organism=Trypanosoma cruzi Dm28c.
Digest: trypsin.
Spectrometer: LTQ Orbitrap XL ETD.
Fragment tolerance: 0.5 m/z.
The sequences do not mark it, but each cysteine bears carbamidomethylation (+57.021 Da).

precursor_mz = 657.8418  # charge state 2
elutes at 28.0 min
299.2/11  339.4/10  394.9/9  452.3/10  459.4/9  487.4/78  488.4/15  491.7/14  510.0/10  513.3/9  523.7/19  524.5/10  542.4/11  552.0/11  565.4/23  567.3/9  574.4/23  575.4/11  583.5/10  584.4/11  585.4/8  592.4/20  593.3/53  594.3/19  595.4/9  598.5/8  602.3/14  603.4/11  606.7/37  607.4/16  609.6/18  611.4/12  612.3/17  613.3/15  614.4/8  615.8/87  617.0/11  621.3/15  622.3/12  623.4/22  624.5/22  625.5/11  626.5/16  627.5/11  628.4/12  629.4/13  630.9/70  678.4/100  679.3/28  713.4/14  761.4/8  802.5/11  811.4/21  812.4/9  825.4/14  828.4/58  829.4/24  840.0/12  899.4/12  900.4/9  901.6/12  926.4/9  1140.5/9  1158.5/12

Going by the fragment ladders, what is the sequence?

The precursor at m/z 657.8418, charge 2+, has a neutral mass of 1313.669 Da.

Reading from the C-terminal end, the y series starts at water plus a proton (19.018):
y ion 487.4: +468.4 = an unresolved gap
y ion 602.3: +114.9 = D
y ion 802.5: +200.2 = a gap (could be A + E, or L/I + S, or T + V, in either order)
y ion 901.6: +99.1 = V
y ion 1158.5: +256.9 = a gap (could be A + W, or C(+57.02) + P, or E + K/Q, or R + T, in either order)
Spacing between the final y ion and MH+: 156.2 = R

We read the b series from the N-terminus, starting from a proton (1.007):
b ion 513.3: +512.3 = an unresolved gap
b ion 584.4: +71.1 = A
b ion 713.4: +129.0 = E
b ion 828.4: +115.0 = D
b ion 899.4: +71.0 = A
b ion 1140.5: +241.1 = a gap (could be K/Q + L/I, in either order)
The gap from the last b ion to the whole peptide (MH+, less water) is 156.2, which corresponds to R

Result: R<gap 256.9>VAEDA<gap 241.1>R, incomplete where a mass is shown.

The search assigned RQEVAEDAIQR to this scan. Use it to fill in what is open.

256.9 Da is QE, whose residues add up to 257.101.
241.1 Da is IQ, whose residues add up to 241.143.
The whole peptide comes to 1313.669 Da, against 1313.669 measured.

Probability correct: 99%
Fragment ions: 487.4 (y4), 488.4 (y4+i), 513.3 (b4), 567.3 (b5-NH3), 584.4 (b5), 602.3 (y5), 713.4 (b6), 802.5 (y7), 811.4 (b7-NH3), 812.4 (b7-NH3+i), 828.4 (b7), 829.4 (b7+i), 899.4 (b8), 900.4 (b8+i), 901.6 (y8), 1140.5 (b10), 1158.5 (y10)